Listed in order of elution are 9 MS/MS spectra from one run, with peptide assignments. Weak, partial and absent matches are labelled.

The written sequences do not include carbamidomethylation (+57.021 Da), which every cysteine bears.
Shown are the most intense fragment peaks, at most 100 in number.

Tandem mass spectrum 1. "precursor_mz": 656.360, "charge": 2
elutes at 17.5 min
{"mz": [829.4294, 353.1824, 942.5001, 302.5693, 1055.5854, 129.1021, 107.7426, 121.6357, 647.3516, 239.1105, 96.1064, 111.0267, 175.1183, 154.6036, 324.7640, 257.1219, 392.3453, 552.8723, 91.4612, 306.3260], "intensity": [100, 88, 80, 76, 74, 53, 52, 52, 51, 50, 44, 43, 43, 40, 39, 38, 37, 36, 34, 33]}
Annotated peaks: 175.1183 (y1); 829.4294 (y7); 942.5001 (y8); 1055.5854 (y9); 257.1219 (b2); 239.1105 (b2-H2O); 353.1824 (b3-NH3); 647.3516 (prec-H2O++)
Top hit: QQLLAQQQAQR, 0.90
Calculated monoisotopic mass: 1310.7055 Da; Share of listed intensity explained: 49%; Neutral mass: 1310.705 Da

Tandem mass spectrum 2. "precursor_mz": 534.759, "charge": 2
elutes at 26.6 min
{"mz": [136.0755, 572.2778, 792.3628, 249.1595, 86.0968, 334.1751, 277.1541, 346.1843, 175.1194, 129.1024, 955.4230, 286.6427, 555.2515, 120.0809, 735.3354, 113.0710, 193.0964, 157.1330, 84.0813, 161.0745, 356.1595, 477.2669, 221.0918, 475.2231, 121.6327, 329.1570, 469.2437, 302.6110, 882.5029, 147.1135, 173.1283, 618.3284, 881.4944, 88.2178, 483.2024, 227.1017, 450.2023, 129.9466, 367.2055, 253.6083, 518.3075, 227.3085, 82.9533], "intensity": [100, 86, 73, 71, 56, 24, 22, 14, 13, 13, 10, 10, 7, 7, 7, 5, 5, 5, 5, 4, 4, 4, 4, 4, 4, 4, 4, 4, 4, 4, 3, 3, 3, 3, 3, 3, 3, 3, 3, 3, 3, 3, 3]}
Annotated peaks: 175.1194 (y1); 346.1843 (y3); 475.2231 (y4); 572.2778 (y5); 286.6427 (y5++); 735.3354 (y6); 792.3628 (y7); 955.4230 (y8); 277.1541 (b2); 334.1751 (b3); 329.1570 (y3-NH3); 555.2515 (y5-NH3); 249.1595 (a2); 193.0964 (internal YG-CO); 221.0918 (internal YG); 227.1017 (internal PE); 86.0968 (imm. L/I); 136.0755 (imm. Y)
Top hit: LYGYPENGR, 0.99
Calculated monoisotopic mass: 1067.5036 Da; Share of listed intensity explained: 83%; Neutral mass: 1067.503 Da

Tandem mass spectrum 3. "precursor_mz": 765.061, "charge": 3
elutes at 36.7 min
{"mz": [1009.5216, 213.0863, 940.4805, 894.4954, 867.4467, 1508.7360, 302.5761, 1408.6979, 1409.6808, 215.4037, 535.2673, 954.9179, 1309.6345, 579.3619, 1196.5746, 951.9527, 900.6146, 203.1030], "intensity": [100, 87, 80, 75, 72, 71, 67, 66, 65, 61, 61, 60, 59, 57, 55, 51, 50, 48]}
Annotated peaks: 579.3619 (y4); 894.4954 (y7); 1009.5216 (y8); 1309.6345 (y11); 1408.6979 (y12); 213.0863 (b2-H2O); 867.4467 (b8-H2O); 203.1030 (a2)
Top hit: ETAIENKVVNGEDSEVLYKR, 0.90
Calculated monoisotopic mass: 2292.1598 Da; Share of listed intensity explained: 48%; Neutral mass: 2292.161 Da

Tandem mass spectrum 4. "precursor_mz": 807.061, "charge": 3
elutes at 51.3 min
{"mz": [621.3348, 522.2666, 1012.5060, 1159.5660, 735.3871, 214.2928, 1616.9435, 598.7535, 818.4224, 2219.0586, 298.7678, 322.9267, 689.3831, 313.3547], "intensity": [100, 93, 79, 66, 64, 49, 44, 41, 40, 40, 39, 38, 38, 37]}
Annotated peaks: 522.2666 (y4); 621.3348 (y5); 1012.5060 (y8); 1159.5660 (y9)
Top hit: NADNVDKVM(ox)EKFDYIVYPSR, 0.60; else none of these, 0.40
Neutral mass: 2418.161 Da

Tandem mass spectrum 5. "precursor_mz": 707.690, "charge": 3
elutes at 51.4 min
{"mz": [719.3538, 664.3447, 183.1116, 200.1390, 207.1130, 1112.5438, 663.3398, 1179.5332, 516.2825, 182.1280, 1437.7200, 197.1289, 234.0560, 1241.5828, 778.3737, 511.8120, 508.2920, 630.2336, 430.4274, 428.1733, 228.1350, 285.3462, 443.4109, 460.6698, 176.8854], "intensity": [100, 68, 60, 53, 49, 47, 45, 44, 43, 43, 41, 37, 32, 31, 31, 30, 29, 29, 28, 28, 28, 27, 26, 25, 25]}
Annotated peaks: 516.2825 (y5); 1112.5438 (y11); 1241.5828 (y12); 1437.7200 (y14); 719.3538 (y14++); 228.1350 (b2); 200.1390 (a2)
Top hit: QVEVDLPVESDASHVANVGR, 0.90
Calculated monoisotopic mass: 2120.0498 Da; Share of listed intensity explained: 34%; Neutral mass: 2120.048 Da

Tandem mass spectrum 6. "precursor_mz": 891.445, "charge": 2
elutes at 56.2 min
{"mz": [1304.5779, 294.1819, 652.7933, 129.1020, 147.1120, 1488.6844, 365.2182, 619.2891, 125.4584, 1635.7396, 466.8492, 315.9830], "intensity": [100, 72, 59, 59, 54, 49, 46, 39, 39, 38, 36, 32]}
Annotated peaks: 147.1120 (y1); 294.1819 (y2); 365.2182 (y3); 1304.5779 (b12); 652.7933 (b12++); 1488.6844 (b14); 1635.7396 (b15); 129.1020 (y1-H2O)
Top hit: LFDDLGRDNSGNIAFK, 0.90
Calculated monoisotopic mass: 1780.8744 Da; Share of listed intensity explained: 77%; Neutral mass: 1780.875 Da

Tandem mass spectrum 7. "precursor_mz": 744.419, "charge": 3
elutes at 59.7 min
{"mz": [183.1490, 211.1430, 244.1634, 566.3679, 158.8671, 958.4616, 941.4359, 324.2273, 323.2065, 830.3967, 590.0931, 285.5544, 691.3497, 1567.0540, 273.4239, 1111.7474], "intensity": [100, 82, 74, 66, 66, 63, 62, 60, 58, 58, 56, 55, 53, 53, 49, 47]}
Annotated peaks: 244.1634 (y2); 566.3679 (y5); 211.1430 (b2); 324.2273 (b3); 183.1490 (a2); 323.2065 (internal PPK)
Top hit: LPILDQSGLDTVHIYPPKPK, 0.60; else none of these, 0.40
Neutral mass: 2230.235 Da

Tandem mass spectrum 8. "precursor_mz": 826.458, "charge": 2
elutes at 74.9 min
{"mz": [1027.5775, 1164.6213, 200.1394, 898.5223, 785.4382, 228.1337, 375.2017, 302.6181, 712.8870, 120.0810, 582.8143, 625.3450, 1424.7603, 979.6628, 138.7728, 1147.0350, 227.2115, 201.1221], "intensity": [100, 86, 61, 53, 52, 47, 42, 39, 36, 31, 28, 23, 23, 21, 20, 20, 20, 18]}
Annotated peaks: 785.4382 (y7); 898.5223 (y8); 1164.6213 (y10); 582.8143 (y10++); 1424.7603 (y12); 712.8870 (y12++); 228.1337 (b2); 375.2017 (b3); 625.3450 (b5); 200.1394 (a2); 120.0810 (imm. F)
Top hit: NIFLHELGHVLGFR, 0.90
Calculated monoisotopic mass: 1650.8994 Da; Share of listed intensity explained: 67%; Neutral mass: 1650.901 Da

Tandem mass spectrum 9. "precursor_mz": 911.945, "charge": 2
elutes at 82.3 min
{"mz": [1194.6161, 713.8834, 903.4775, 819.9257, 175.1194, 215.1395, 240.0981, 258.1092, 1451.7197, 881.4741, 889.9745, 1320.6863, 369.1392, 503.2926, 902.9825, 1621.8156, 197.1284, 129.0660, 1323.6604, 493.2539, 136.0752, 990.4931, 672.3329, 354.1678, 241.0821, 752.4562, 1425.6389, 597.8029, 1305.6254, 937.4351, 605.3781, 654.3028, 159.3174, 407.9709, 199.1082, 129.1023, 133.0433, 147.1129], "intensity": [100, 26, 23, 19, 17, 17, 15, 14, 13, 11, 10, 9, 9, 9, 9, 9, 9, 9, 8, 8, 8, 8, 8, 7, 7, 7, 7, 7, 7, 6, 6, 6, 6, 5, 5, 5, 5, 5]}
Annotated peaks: 175.1194 (y1); 605.3781 (y5); 1194.6161 (y10); 1323.6604 (y11); 1451.7197 (y12); 354.1678 (b3-H2O); 215.1395 (a2); 240.0981 (internal EQ-H2O); 258.1092 (internal EQ)
Top hit: EIEQEPSEEFLGLFR, 0.99
Calculated monoisotopic mass: 1821.8785 Da; Share of listed intensity explained: 43%; Neutral mass: 1821.875 Da

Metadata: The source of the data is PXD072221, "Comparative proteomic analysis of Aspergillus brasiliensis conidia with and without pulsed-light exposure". Taxonomy: Aspergillus brasiliensis CBS 101740. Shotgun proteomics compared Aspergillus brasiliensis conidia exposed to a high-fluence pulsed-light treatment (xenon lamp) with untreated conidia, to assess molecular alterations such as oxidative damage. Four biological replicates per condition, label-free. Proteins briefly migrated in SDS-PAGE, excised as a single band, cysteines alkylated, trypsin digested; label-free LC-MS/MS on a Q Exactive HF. The sample: strain: CBS 101740; material: conidia; treatment: untreated control; dose: 0 J/cm2. Proteins were cut into peptides with trypsin. Spectrometer: Q Exactive HF.